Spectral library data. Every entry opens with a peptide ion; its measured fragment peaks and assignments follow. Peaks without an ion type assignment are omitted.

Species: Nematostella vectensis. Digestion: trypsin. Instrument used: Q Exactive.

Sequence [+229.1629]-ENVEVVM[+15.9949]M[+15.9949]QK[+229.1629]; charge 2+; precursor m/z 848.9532
[230.169, 100] [intact tag], [331.217, 9] [a1+], [359.211, 27] [b1+], [376.274, 31] [y1+], [473.254, 24] [b2+], [504.333, 13] [y2+], [544.327, 20] [a3+], [572.322, 16] [b3+],
[587.369, 12] [y3-CH4SO+], [701.364, 43] [b4+], [734.403, 12] [y4-CH4SO+], [833.472, 10] [y5-CH4SO+], [871.506, 24] [a6+], [899.499, 31] [b6+], [982.534, 13] [b7-CH4SO+]
ID confidence: very high, 99%

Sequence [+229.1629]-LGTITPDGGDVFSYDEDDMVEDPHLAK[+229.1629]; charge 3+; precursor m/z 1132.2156
[110.071, 11] [imm H], [120.081, 18] [imm F], [136.075, 13] [imm Y], [207.123, 8] [int(PH-CO)], [230.169, 20] [intact tag], [235.118, 36] [int(PH)], [245.076, 4] [int(DE)], [251.149, 5] [int(HL)],
[315.258, 4] [a1+], [343.253, 7] [b1+], [348.201, 5] [int(PHL)], [360.102, 4] [int(DED)], [376.274, 29] [y1+], [400.274, 4] [b2+], [442.155, 19] [int(PDGGD)], [447.311, 55] [y2+],
[475.129, 5] [int(DEDD)], [501.321, 14] [b3+], [560.394, 47] [y3+], [586.410, 5] [a4+], [614.405, 22] [b4+], [697.452, 36] [y4+], [715.452, 50] [b5+], [794.505, 100] [y5+],
[909.531, 9] [y6+], [927.531, 16] [b7+], [1038.574, 12] [y7+], [1137.644, 5] [y8+], [1156.600, 36] [b10+], [1255.667, 16] [b11+], [1268.682, 5] [y9+], [1402.736, 7] [b12+],
[1471.756, 4] [b13-H2O+]
ID confidence: very high, 99%

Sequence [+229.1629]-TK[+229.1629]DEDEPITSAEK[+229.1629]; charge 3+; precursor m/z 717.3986
[183.148, 12] [int(PI-CO)], [211.143, 6] [int(PI)], [230.169, 28] [intact tag], [376.274, 21] [y1+], [505.316, 16] [y2+], [576.353, 15] [y3+], [663.385, 26] [y4+], [688.472, 3] [b2+],
[746.421, 3] [y5-H2O+], [764.432, 42] [y5+], [803.500, 38] [b3+], [877.517, 7] [y6+], [932.542, 9] [b4+], [974.568, 17] [y7+], [1047.568, 100] [b5+], [1085.600, 4] [y8-H2O+],
[1103.610, 9] [y8+], [1148.615, 20] [a6+], [1176.610, 56] [b6+], [1273.663, 44] [b7+], [1347.681, 3] [y10+], [1358.751, 15] [a8+], [1386.746, 24] [b8+], [1469.783, 8] [b9-H2O+],
[1487.792, 5] [b9+], [1556.814, 5] [b10-H2O+], [1574.826, 3] [b10+]
ID confidence: very high, 99%

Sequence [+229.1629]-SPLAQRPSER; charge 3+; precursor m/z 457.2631
[101.071, 19] [imm Q], [112.087, 29] [imm R-NH3], [158.092, 11] [y1-NH3+], [175.118, 100] [y1+], [183.148, 13] [int(PL-CO)], [200.102, 7] [int(AQ)], [211.143, 8] [int(PL)], [230.169, 41] [intact tag],
[289.206, 10] [a1+], [317.201, 59] [b1+], [386.258, 71] [a2+], [391.191, 8] [y3+], [414.253, 15] [b2+], [488.244, 14] [y4+], [499.341, 19] [a3+], [527.337, 55] [b3+],
[598.374, 29] [b4+], [627.318, 20] [y5-NH3+], [726.432, 7] [b5+], [755.374, 18] [y6-NH3+], [826.413, 23] [y7-NH3+], [882.531, 22] [b6+], [1036.548, 18] [y9-NH3+], [1053.575, 39] [y9+],
[1066.616, 7] [b8+]
ID confidence: very high, 99%

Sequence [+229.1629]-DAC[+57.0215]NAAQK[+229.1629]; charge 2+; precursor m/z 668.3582
[230.169, 100] [intact tag], [345.196, 32] [b1+], [376.274, 36] [y1+], [388.238, 6] [a2+], [416.231, 12] [b2+], [504.333, 22] [y2+], [548.267, 7] [a3+], [575.369, 21] [y3+],
[576.263, 14] [b3+], [646.407, 14] [y4+], [659.350, 9] [parent-H2O++], [662.313, 5] [a4+], [690.306, 17] [b4+], [733.348, 7] [a5+], [760.451, 9] [y5+], [761.341, 22] [b5+],
[832.380, 19] [b6+], [920.478, 11] [y6+], [960.438, 17] [b7+], [991.518, 19] [y7+]
ID confidence: very high, 99%